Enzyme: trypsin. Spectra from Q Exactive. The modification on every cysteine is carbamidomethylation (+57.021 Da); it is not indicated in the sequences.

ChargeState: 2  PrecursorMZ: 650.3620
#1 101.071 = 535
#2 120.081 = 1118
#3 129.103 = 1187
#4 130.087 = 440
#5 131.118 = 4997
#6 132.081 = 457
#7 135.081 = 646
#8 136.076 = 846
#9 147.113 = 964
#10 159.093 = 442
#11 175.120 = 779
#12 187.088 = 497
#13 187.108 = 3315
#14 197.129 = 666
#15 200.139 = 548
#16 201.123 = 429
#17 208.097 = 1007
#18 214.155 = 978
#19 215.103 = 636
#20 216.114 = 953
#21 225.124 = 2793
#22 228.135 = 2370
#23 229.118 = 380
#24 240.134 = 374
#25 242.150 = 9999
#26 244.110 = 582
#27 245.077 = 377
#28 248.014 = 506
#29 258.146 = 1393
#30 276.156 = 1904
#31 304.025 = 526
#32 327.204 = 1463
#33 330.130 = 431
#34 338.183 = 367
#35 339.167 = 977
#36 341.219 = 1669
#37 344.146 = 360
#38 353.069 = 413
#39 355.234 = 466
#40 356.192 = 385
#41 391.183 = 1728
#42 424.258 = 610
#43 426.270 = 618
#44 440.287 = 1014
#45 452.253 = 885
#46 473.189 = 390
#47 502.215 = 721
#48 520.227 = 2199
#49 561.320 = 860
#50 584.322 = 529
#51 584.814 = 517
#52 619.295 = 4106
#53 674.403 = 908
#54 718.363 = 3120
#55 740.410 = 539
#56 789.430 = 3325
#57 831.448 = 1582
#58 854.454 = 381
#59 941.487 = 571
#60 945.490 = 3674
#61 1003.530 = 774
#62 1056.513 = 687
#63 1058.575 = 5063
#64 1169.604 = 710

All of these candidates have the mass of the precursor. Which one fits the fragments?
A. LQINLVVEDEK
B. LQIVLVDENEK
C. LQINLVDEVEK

Select A (LQINLVVEDEK). Counting the matched b and y ions gives 11 for A, 6 for B and 9 for C.

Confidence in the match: 99%
Peak labels:
* 101.071 = imm Q
* 129.103 = y1-H2O
* 130.087 = y1-NH3
* 147.113 = y1
* 200.139 = int IN-CO
* 201.123 = int VE-CO
* 214.155 = a2
* 225.124 = b2-NH3
* 228.135 = int IN
* 229.118 = int VE
* 242.150 = b2
* 245.077 = int ED
* 258.146 = y2-H2O
* 276.156 = y2
* 327.204 = int NLV
* 341.219 = int INL
* 344.146 = int VED
* 355.234 = b3
* 356.192 = int QIN
* 391.183 = y3
* 426.270 = int NLVV
* 440.287 = int INLV
* 452.253 = b4-NH3
* 473.189 = int VEDE
* 502.215 = y4-H2O
* 520.227 = y4
* 584.814 = y10-H2O^2
* 619.295 = y5
* 718.363 = y6
* 831.448 = y7
* 945.490 = y8
* 1058.575 = y9
* 1169.604 = y10-NH3